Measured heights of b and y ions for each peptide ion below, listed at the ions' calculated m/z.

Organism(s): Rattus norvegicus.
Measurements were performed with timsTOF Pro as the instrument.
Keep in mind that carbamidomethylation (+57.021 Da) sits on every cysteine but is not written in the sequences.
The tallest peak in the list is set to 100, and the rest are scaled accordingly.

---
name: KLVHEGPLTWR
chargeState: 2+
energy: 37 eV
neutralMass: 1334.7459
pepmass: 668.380
productMz: [341.255,361.198,478.314,607.356,672.383,729.404,858.447,995.506]
I: [62,100,78,32,80,29,46,61]
ann: ["b3","y2","b4","b5","y5","y6","y7","y8"]

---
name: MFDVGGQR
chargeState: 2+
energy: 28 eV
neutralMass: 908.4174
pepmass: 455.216
productMz: [279.116,360.199,394.143,417.220,516.289,631.316,778.384]
I: [19,9,28,36,39,100,54]
ann: ["b2","y3","b3","y4","y5","y6","y7"]

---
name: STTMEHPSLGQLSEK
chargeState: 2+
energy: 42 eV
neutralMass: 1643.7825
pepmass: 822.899
productMz: [363.187,476.271,550.218,661.352,687.277,774.436,871.361,958.520,984.445,1041.467,1095.579,1169.526,1282.610]
I: [84,65,61,69,66,68,100,98,66,82,89,95,42]
ann: ["y3","y4","b5","y6","b6","y7","b8","y9","b9","b10","y10","b11","b12"]

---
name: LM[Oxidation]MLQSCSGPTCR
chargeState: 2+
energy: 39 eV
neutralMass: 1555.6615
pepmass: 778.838
productMz: [261.127,392.167,677.304,837.334,924.366,1052.425,1296.549]
I: [100,68,55,62,35,31,37]
ann: ["b2","b3","y6","y7","y8","y9","y11"]

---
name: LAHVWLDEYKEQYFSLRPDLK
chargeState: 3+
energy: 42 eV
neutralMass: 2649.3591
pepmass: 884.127
productMz: [260.197,322.187,421.256,488.285,564.280,607.335,628.378,692.848,698.367,720.419,741.462,756.878,828.494,838.409,965.981,975.562,1022.523,1115.563,1138.625,1165.097,1196.092,1266.684]
I: [34,100,60,42,22,63,30,36,47,29,5,38,21,65,12,14,17,47,26,28,46,19]
ann: ["y2","b3","b4","y8^2","b9^2","b5","y5","b11^2","y11^2","b6","y6","b12^2","y7","b13^2","y15^2","y8","y16^2","y17^2","y9","y18^2","b19^2","y10"]

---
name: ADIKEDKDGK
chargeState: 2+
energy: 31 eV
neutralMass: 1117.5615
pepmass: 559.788
productMz: [447.256,557.293,562.283,672.320,691.326,800.415,819.421,915.442,932.505,972.463]
I: [25,10,51,88,58,41,81,42,100,45]
ann: ["y4","b5","y5","b6","y6","b7","y7","b8","y8","b9"]

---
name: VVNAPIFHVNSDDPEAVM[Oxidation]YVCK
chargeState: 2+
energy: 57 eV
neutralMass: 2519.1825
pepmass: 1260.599
productMz: [406.212,594.361,878.488,977.557,1112.511,1408.686,1505.738]
I: [100,74,61,63,24,63,10]
ann: ["y3","b6","b8","b9","y9","b13","b14"]

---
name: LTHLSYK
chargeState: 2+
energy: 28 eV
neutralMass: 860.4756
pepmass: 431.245
productMz: [352.198,397.208,510.292,552.314,647.351,748.399]
I: [36,12,72,100,49,48]
ann: ["b3","y3","y4","b5","y5","y6"]

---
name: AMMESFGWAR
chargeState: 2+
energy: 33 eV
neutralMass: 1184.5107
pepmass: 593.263
productMz: [489.257,636.325,723.357,852.400,983.440,1114.481]
I: [61,59,100,55,64,53]
ann: ["y4","y5","y6","y7","y8","y9"]

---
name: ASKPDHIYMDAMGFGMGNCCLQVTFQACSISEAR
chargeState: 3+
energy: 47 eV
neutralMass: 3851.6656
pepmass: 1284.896
productMz: [499.251,636.310,749.394,1043.498,1122.444,1158.525,1168.542,1292.549]
I: [61,94,66,100,72,39,20,43]
ann: ["b5","b6","b7","b9","b20^2","b10","y10","b23^2"]

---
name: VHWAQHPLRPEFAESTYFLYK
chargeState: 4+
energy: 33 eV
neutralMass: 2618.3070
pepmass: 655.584
productMz: [237.135,310.176,561.279,570.329,622.310,676.355,733.392,759.369,785.407,849.929,882.454,893.445,921.472,930.980,943.968,999.510,1025.500,1050.514,1099.034,1260.627,1268.620]
I: [100,47,77,40,73,74,48,49,53,65,76,16,74,44,57,7,63,61,61,7,49]
ann: ["b2","y2","y9^2","y4","b5","b11^2","y5","b6","b13^2","b14^2","y14^2","b15^2","y7","y15^2","b16^2","y16^2","b17^2","y8","b18^2","y20^2","y10"]